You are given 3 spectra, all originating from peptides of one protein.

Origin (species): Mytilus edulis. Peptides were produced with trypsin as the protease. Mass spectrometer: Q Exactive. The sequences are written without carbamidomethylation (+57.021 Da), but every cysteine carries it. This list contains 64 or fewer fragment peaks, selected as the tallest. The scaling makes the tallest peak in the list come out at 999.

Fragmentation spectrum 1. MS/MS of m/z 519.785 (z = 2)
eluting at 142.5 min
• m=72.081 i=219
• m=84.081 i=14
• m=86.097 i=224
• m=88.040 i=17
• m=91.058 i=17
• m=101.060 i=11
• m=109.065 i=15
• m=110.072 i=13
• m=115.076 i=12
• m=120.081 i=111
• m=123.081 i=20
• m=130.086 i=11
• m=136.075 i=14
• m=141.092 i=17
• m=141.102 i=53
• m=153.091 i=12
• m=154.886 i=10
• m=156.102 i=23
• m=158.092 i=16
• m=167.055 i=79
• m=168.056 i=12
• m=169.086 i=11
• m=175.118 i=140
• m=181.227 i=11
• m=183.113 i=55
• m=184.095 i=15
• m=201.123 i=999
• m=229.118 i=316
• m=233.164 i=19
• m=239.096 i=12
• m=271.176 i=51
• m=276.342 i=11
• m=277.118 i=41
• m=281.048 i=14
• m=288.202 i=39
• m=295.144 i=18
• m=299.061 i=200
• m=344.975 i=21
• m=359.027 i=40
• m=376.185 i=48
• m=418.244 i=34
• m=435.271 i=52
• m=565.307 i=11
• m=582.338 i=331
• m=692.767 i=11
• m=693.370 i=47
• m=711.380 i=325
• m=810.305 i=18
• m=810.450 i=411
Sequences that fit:
#1 DIVEFFLR (confidence 99%)
Ion assignments:
- y1, 175.118
- y2, 288.202
- y3, 435.271
- y4, 582.338
- y5, 711.380
- y6, 810.450
- b2, 229.118
- y1-NH3, 158.092
- y2-NH3, 271.176
- y3-NH3, 418.244
- y4-NH3, 565.307
- y5-H2O, 693.370
- a1, 88.040
- a2, 201.123
- int EF, 277.118
- int FF, 295.144
- int VEF, 376.185
- immonium V, 72.081
- immonium L/I, 86.097
- immonium F, 120.081

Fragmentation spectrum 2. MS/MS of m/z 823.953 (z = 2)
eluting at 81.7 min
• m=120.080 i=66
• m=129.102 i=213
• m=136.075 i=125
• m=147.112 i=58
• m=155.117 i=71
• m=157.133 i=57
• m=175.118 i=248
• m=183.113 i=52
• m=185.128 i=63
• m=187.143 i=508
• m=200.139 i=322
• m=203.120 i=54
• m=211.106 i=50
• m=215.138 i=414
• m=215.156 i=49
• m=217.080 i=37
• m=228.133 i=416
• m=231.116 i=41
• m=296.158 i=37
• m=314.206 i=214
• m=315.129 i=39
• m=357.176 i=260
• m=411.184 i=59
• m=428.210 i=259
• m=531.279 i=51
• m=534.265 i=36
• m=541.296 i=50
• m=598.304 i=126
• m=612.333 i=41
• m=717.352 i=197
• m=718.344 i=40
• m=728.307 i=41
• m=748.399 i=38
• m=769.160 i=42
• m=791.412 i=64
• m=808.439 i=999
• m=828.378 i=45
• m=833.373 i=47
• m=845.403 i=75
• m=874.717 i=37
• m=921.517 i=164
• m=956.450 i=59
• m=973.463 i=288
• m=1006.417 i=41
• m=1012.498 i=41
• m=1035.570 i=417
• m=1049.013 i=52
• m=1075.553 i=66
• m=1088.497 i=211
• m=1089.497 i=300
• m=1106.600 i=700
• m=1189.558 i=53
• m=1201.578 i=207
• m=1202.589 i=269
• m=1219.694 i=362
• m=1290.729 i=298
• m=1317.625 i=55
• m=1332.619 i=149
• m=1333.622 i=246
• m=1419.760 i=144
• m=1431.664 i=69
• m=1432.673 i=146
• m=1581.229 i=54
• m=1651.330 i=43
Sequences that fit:
#1 NLEALANIPIHQSAR (confidence 99%)
Ion assignments:
- y1, 175.118
- y5, 598.304
- y7, 808.439
- y8, 921.517
- y9, 1035.570
- y10, 1106.600
- y11, 1219.694
- y12, 1290.729
- y13, 1419.760
- b2, 228.133
- b3, 357.176
- b4, 428.210
- b5, 541.296
- b6, 612.333
- y7-NH3, 791.412
- b2-NH3, 211.106
- b4-NH3, 411.184
- a2, 200.139
- int AL-CO, 157.133
- int AL, 185.128

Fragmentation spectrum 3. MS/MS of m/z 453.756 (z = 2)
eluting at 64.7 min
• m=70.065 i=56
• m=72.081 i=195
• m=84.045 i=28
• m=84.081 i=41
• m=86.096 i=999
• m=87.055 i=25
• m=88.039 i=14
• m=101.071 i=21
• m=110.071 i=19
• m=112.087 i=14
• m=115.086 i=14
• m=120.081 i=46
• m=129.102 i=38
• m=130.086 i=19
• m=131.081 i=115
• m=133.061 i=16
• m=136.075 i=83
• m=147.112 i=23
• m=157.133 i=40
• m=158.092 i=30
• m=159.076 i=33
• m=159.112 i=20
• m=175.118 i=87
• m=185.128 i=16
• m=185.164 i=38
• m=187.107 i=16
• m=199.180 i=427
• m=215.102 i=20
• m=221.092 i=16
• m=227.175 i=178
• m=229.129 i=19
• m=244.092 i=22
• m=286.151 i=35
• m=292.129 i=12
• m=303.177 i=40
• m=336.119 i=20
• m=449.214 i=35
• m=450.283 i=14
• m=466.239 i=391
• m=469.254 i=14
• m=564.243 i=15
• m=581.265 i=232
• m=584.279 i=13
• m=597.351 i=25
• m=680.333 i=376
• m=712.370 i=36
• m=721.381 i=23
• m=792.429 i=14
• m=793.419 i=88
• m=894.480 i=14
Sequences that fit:
#1 LLVDYGAR (confidence 99%)
Ion assignments:
- y1, 175.118
- y3, 303.177
- y4, 466.239
- y5, 581.265
- y6, 680.333
- y7, 793.419
- b2, 227.175
- y1-NH3, 158.092
- y2-NH3, 229.129
- y3-NH3, 286.151
- y4-NH3, 449.214
- y5-NH3, 564.243
- a2, 199.180
- int VD-CO, 187.107
- int VD, 215.102
- int YG, 221.092
- int YGA, 292.129
- int DYG, 336.119
- immonium V, 72.081
- immonium L/I, 86.096
- immonium D, 88.039
- immonium R-NH3, 112.087
- immonium Y, 136.075

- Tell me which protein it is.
  TRPA1 (MEDL_34026, A0A8S3SII9).

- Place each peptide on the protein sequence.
  NLEALANIPIHQSAR (125-139), LLVDYGAR (433-440), DIVEFFLR (462-469).

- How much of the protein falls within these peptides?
  They cover 31 of 1102 residues (3%).